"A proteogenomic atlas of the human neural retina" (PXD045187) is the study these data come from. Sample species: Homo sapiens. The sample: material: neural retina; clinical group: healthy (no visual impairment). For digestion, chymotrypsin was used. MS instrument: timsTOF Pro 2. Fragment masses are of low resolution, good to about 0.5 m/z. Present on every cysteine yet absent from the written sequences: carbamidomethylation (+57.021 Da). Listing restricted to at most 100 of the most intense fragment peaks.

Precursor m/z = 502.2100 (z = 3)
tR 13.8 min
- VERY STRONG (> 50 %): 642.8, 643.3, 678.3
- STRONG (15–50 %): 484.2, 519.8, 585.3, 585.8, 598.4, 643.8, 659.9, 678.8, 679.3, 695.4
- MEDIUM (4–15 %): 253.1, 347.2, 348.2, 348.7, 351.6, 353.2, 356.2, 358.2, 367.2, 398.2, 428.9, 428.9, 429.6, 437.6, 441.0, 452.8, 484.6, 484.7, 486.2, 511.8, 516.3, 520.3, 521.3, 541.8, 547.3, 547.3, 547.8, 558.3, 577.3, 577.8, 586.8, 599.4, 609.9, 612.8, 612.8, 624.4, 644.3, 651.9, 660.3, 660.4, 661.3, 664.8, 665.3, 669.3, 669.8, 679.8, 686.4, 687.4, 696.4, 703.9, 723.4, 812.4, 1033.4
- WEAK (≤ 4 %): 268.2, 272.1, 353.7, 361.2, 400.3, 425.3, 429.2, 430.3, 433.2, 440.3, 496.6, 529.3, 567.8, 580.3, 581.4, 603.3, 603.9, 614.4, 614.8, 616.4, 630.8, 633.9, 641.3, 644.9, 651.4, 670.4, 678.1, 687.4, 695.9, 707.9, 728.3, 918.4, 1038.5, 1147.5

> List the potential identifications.
HDKRDAEDAMDAM
Chance of being right: 0.99

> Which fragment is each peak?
[(253.1, "b2"), (723.4, "b6"), (484.2, "b8 2+"), (1038.5, "b9"), (519.8, "b9 2+"), (585.3, "b10 2+"), (642.8, "b11 2+"), (428.9, "b11 3+"), (678.3, "b12 2+"), (624.4, "a5")]

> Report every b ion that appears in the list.
b2, b6, b8, b9, b10, b11 and b12.